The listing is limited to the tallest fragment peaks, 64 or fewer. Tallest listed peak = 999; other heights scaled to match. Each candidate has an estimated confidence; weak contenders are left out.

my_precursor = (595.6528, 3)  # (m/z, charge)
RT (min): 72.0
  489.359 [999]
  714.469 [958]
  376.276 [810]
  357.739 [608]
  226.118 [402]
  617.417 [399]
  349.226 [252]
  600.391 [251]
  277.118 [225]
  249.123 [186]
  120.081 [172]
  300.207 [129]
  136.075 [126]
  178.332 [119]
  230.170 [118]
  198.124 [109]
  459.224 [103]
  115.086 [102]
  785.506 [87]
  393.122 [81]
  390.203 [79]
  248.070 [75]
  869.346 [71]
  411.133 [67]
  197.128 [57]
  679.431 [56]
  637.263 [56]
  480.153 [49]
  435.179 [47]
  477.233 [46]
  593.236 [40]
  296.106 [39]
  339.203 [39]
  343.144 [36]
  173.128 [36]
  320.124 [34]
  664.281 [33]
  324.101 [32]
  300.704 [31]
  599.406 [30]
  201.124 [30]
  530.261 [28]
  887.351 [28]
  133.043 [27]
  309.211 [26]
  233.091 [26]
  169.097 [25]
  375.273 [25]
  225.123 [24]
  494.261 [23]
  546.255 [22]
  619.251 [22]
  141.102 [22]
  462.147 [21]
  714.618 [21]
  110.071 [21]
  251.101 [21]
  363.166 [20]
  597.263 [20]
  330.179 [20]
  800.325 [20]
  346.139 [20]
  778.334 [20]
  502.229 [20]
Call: FELSC(cam)YSLAPQIK(tmt)
Confidence: 99%
Chemical formula: C79[13C]4H130N17[15N]O23S; Calculated mass: 1783.9381 Da; Cleavages seen: 11 of 12; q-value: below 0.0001; Residues whose order the peaks leave open: F1-E2
Ion assignments:
  489.359 [999] "y2"
  714.469 [958] "y4"
  376.276 [810] "y1"
  357.739 [608] "y4^2"
  226.118 [402] "int. PQ"
  617.417 [399] "y3"
  349.226 [252] "y4-NH3^2"
  600.391 [251] "y3-NH3"
  277.118 [225] "b2"
  249.123 [186] "a2"
  120.081 [172] "imm. F"
  300.207 [129] "?"
  136.075 [126] "imm. Y"
  178.332 [119] "?"
  230.170 [118] "tag ion"
  198.124 [109] "int. PQ-CO"
  459.224 [103] "b4-H2O"
  115.086 [102] "?"
  785.506 [87] "y5"
  393.122 [81] "int. SC(cam)Y-H2O"
  390.203 [79] "b3"
  248.070 [75] "int. SC(cam)"
  869.346 [71] "b7-H2O"
  411.133 [67] "int. SC(cam)Y"
  197.128 [57] "?"
  679.431 [56] "?"
  637.263 [56] "b5"
  480.153 [49] "?"
  435.179 [47] "?"
  477.233 [46] "b4"
  593.236 [40] "?"
  296.106 [39] "int. C(cam)Y-CO"
  339.203 [39] "int. PQI"
  343.144 [36] "?"
  173.128 [36] "int. LS-CO"
  320.124 [34] "?"
  664.281 [33] "?"
  324.101 [32] "int. C(cam)Y"
  300.704 [31] "?"
  599.406 [30] "y3-H2O"
  201.124 [30] "int. LS"
  530.261 [28] "?"
  887.351 [28] "b7"
  133.043 [27] "imm. C(cam)"
  309.211 [26] "y3^2"
  233.091 [26] "int. YS-H2O"
  169.097 [25] "int. AP"
  375.273 [25] "?"
  225.123 [24] "?"
  494.261 [23] "?"
  546.255 [22] "?"
  619.251 [22] "b5-H2O"
  141.102 [22] "int. AP-CO"
  462.147 [21] "?"
  714.618 [21] "?"
  110.071 [21] "?"
  251.101 [21] "int. YS"
  363.166 [20] "?"
  597.263 [20] "?"
  330.179 [20] "?"
  800.325 [20] "b6"
  346.139 [20] "?"
  778.334 [20] "?"
  502.229 [20] "?"

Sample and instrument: Sample origin: Homo sapiens. Sample details: material: cultured cells. Enzymatic digestion was performed using trypsin. MS/MS on Orbitrap Fusion Lumos, fragmentation by HCD.